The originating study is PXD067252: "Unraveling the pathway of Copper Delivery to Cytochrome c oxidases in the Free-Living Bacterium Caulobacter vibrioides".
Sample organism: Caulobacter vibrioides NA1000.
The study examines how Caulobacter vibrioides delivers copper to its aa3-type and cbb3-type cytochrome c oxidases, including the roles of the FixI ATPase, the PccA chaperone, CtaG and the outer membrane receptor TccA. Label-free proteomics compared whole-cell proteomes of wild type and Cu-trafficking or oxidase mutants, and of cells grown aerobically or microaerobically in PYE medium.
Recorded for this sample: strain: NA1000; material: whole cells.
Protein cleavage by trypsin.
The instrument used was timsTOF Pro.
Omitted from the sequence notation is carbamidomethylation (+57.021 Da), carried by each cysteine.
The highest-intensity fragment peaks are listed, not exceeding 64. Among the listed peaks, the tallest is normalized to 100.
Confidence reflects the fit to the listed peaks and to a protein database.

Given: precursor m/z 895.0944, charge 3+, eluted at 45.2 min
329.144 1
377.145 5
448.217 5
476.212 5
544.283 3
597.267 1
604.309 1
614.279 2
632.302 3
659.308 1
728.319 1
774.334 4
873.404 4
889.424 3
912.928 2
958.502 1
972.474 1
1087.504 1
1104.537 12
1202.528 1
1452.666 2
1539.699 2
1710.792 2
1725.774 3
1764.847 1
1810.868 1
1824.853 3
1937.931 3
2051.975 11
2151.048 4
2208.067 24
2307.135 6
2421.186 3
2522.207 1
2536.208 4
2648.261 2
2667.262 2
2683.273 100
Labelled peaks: p 2683.273; y20 2208.067; y20^2 1104.537; y18 2051.975; y21 2307.135; b4 476.212; a4 448.217; b3 377.145; y8 873.404; y23 2536.208; y7 774.334; y19 2151.048; y16 1824.853; y15 1725.774; y22 2421.186; p-17^3 889.424; y17 1937.931; y5 544.283; b6 632.302; y14 1539.699; y13 1452.666; y16^2 912.928; y9 972.474; b16 1810.868; y11 1202.528; internal N[Deamidated]NV 329.144; y6 659.308; y10 1087.504; a6 604.309; b9 958.502
Match: FN[Deamidated]NVGVNLVWSHLDDVVDDNPASR
Estimated probability: 60%
Not ruled out: FNN[Deamidated]VGVNLVWSHLDDVVDDNPASR (prob. 35%)
Same sequence; the site is what is uncertain.